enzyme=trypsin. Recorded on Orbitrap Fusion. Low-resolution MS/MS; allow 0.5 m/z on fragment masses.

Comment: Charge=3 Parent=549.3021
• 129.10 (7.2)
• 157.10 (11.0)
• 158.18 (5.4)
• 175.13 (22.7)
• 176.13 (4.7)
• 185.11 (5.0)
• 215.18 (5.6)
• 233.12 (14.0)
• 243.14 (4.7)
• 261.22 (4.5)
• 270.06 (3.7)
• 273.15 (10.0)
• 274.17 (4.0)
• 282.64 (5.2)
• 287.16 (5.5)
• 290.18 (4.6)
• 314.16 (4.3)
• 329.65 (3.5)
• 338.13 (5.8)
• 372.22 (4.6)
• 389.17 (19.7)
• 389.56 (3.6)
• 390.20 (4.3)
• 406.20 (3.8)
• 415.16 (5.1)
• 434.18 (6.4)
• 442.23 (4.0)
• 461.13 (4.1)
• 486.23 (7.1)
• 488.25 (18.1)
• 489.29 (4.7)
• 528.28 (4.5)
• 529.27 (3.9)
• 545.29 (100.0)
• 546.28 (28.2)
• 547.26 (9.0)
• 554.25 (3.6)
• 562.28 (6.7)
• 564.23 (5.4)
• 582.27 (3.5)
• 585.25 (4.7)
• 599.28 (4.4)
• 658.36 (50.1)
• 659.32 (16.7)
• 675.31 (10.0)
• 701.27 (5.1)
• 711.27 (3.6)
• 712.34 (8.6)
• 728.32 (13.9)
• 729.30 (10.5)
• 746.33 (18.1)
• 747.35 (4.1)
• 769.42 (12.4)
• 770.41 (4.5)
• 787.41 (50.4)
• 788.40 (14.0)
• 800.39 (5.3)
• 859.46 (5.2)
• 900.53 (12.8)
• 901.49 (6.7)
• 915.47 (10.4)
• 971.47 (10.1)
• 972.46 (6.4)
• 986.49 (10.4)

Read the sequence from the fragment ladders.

Precursor: m/z 549.3021; charge: 3+; neutral mass: 1644.884 Da.

y ladder (C-terminus first), start = water + proton (19.018):
y1 175.13: +156.11 = R
y2 290.18: +115.05 = D
y3 389.17: +98.99 = V
y4 488.25: +99.08 = V
y5 545.29: +57.04 = G
y6 658.36: +113.07 = L/I
y7 787.41: +129.05 = E
y8 900.53: +113.12 = L/I
y9 971.47: +70.94 = A
What is left from the last y ion to MH+: 674.42 = residues not identified by this step

b series, read from the N-terminus, beginning at a proton (1.007):
b2 261.22: +260.21 = a gap, perhaps E + M, or F + L/I, or L/I + M(+15.99), or P + Y
b? 675.31: +414.09 = residues not identified by this step
b? 746.33: +71.02 = A
b? 859.46: +113.13 = L/I

Result: <260.21><414.09>ALELGVVDR, incomplete where a mass is shown. Leu and Ile weigh the same, so both are written L.

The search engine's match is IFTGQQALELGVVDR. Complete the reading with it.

260.21: IF, 260.152 by calculation
414.09: TGQQ, 414.186 by calculation
Calculated mass 1644.884 Da; observed 1644.884 Da.

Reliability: 99%
Marked peaks:
m/z 545.29: y5
m/z 787.41: y7
m/z 658.36: y6
m/z 546.28: y5 13C
m/z 175.13: y1
m/z 389.17: y3
m/z 488.25: y4
m/z 746.33: b7
m/z 659.32: y6 13C
m/z 788.40: y7 13C
m/z 233.12: a2
m/z 728.32: b7-H2O
m/z 900.53: y8
m/z 769.42: y7-H2O
m/z 157.10: y1-H2O
m/z 971.47: y9
m/z 273.15: y5^2+ or y2-NH3
m/z 675.31: b6
m/z 901.49: y8 13C
m/z 972.46: y9 13C
m/z 859.46: b8
m/z 489.29: y4 13C
m/z 243.14: b2-H2O
m/z 290.18: y2
m/z 528.28: y5-NH3
m/z 261.22: b2
m/z 747.35: b7 13C